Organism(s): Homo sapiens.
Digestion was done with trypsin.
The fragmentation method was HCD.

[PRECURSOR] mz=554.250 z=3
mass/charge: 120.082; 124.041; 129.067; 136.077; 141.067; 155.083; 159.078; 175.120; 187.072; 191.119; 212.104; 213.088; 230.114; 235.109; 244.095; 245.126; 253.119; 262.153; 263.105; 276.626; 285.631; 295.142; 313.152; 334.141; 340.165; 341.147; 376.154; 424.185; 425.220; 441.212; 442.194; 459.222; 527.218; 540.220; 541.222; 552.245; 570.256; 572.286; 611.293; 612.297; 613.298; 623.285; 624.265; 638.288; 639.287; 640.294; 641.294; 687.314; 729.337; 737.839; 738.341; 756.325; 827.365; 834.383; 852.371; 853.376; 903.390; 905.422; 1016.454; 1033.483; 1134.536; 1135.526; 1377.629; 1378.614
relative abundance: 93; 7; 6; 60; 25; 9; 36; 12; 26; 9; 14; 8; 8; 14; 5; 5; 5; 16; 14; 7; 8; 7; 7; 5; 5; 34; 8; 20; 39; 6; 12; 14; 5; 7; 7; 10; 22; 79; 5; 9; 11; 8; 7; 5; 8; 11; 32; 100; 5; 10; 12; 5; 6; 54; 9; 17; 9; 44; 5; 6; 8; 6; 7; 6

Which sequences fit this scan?
#1 GEPGGQ(deam)TQAFDFYSR 0.98

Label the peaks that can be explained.
y5 687.314
imm(F) 120.082
y4 572.286
imm(Y) 136.077
y6 834.383
y7 905.422
y3 425.220
a2 159.078
b4 341.147
b2 187.072
int PGGQ(deam)TQ 570.256
y2 262.153
int FD-CO 235.109
int FD 263.105
int PGG 212.104
y1 175.120
y13(2+)+i 738.341
int PGGQ(deam)T 442.194
y13(2+) 737.839
int PG 155.083
y9 1134.536
y10-H2O(2+) 623.285
int TQ 230.114
a4 313.152
y12 1377.629
y8 1033.483
b9 827.365
int GGQ(deam) 244.095
y2-NH3 245.126
b8 756.325
b6 527.218
int AFD 334.141
y8-NH3 1016.454

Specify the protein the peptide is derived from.
Phenazine biosynthesis-like domain-containing protein (PBLD, P30039), residues 202 to 216.

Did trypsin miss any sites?
Missed sites: 0.

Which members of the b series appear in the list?
b2, b4, b6, b8 and b9.